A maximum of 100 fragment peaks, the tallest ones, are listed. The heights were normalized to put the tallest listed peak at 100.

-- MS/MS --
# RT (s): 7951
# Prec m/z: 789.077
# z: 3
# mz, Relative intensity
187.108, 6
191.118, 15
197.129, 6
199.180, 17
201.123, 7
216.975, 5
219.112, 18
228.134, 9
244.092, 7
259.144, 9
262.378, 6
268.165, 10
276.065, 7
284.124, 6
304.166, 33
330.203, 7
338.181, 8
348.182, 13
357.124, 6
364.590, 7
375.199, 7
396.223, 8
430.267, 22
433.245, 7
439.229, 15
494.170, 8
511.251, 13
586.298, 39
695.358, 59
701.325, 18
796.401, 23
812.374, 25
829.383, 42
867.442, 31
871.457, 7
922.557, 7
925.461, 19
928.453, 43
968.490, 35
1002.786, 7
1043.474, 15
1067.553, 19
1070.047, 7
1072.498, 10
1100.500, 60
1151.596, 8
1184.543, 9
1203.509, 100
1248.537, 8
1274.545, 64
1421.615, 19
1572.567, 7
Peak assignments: 695.358 y6; 348.182 y6++; 796.401 y7; 867.442 y8; 968.490 y9; 1067.553 y10; 199.180 a2; 268.165 internal-LPG; 396.223 internal-PGIQ; 511.251 internal-PGIQD
Match: LLPGIQDATELM(+15.99)VTATPQSHAR
ID confidence: fairly high
Calculated monoisotopic mass: 2364.2107 Da; Intensity explained: 24%; Source protein: Carotenoid isomerase, putative (CT0649, Q8KEN7); Position in protein: 409-430; Species: Chlorobaculum tepidum

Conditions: The sample comes from Chlorobaculum tepidum TLS. Conditions of this sample: material: whole cell lysate; time: 40 hours post incubation. Digested with trypsin. Fragmented using HCD.